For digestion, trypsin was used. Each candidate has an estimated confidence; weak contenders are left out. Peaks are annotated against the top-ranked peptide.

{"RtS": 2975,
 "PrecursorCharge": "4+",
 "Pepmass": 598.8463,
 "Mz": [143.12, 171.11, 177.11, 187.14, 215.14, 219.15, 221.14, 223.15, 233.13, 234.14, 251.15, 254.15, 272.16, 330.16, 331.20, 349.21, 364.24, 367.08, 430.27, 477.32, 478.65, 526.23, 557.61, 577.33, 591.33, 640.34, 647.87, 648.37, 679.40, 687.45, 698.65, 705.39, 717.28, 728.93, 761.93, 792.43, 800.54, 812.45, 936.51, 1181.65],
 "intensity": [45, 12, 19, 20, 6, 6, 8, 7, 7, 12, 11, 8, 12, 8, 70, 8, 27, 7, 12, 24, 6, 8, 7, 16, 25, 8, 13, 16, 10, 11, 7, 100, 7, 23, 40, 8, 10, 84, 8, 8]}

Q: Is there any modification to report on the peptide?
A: The answer is no.

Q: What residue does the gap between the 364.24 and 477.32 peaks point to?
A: A residue mass of 113.08, that of leucine or isoleucine (L/I), matches the observed gap of 113.08.

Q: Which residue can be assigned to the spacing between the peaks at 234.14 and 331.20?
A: The peaks are 97.06 apart, matching proline (P) with residue mass 97.05.

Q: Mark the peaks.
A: 331.20 -> y3 | 364.24 -> b3 | 477.32 -> b4 | 728.93 -> b13 2+ | 577.33 -> y5 | 430.27 -> y4 | 234.14 -> y2 | 687.45 -> b6 | 679.40 -> b12 2+ | 800.54 -> b7 | 936.51 -> y8

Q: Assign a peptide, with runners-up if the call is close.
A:
#1 LLHLPLLAEDKNVPYVFVPSK (confidence 0.99)